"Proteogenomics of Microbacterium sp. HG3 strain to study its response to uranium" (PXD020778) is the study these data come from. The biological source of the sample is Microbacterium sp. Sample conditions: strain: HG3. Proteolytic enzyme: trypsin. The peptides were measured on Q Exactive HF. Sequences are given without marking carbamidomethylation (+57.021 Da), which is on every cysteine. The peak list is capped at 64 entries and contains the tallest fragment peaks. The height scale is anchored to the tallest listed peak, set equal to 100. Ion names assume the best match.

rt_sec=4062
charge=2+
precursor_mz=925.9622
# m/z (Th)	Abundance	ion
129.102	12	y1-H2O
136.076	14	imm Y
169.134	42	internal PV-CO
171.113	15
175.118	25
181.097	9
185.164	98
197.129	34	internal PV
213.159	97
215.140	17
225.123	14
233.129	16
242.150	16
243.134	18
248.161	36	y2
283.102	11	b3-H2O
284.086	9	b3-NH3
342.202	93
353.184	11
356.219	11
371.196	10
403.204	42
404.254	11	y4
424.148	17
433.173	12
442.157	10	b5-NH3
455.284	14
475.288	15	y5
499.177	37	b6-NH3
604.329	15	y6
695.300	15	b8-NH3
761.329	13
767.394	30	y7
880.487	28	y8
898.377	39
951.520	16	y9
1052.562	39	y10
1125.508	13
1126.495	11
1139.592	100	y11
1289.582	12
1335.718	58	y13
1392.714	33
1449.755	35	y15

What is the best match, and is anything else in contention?
QGDTGGPVSTALYEAGVTK - 0.99
Probable co-eluting peptide: VIELQPTPYGDCLYNLHQDDNNR [z=3] - y1 175.118, b2 213.159, b3 342.202, y3 403.204, b4 455.284, y7 898.377, y9 1125.508